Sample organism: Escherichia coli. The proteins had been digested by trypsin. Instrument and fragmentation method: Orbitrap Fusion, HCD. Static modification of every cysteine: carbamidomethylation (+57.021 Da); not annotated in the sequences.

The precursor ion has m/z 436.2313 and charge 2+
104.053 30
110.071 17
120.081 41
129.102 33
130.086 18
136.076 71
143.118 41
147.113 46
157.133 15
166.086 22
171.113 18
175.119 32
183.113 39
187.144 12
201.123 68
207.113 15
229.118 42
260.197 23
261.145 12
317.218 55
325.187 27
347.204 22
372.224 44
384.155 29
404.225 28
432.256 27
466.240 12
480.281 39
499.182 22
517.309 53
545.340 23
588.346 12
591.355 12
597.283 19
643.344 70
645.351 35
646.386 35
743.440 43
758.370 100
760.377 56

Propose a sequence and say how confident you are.
1) LDYYGLK (secure)

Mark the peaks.
147.11 -> y1; 260.20 -> y2; 317.22 -> y3; 480.28 -> y4; 643.34 -> y5; 758.37 -> y6; 229.12 -> b2; 129.10 -> y1-H2O; 130.09 -> y1-NH3; 201.12 -> a2; 384.16 -> internal-YYG; 499.18 -> internal-DYYG; 136.08 -> imm Y

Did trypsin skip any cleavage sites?
No.

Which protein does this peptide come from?
Catalase-peroxidase 1 (katG1, Q7A978), residues 69 to 75.